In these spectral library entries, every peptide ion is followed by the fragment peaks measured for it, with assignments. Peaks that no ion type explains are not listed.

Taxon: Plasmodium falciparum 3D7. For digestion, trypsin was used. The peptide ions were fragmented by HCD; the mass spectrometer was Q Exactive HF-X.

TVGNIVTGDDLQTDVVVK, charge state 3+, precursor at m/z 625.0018
```text
129.103	100 = y_1-H2O
130.087	32 = y_1-NH3
147.113	44 = y_1
173.129	45 = y_3^2+
201.124	35 = b_2
246.181	14 = y_2
415.221	13 = int(TDVV)
467.262	11 = b_5-H2O
468.252	10 = b_5-NH3
485.271	12 = b_5
584.336	12 = b_6
660.396	30 = y_6
771.429	13 = y_7-NH3
788.450	26 = y_7
972.470	11 = b_10
```
Confidence in the match: 99%

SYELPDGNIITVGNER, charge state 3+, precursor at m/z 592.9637
```text
136.076	27 = imm. Y
175.120	15 = y_1
215.140	19 = int(IT)
223.108	71 = a_2
251.103	37 = b_2
380.147	32 = b_3
384.152	28 = int(PDGN)
475.227	46 = y_4
497.236	22 = int(PDGNI)
574.298	32 = y_5
675.344	100 = y_6
788.427	43 = y_7
876.372	12 = b_8
```
Confidence in the match: 99%

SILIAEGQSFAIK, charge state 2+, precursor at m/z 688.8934
```text
129.103	31 = y_1-H2O
147.113	25 = y_1
173.129	71 = a_2
199.181	32 = int(IL-CO)
201.124	100 = b_2
227.175	13 = int(IL)
314.169	6 = int(IAE)
314.208	65 = b_3
331.234	7 = y_3
427.292	6 = b_4
478.305	4 = y_4
565.335	9 = y_5
750.415	22 = y_7
879.461	20 = y_8
881.479	3 = b_9-H2O
933.465	3 = y_9-NH3
950.493	59 = y_9
1063.582	22 = y_10
1176.664	14 = y_11
```
Confidence in the match: 99%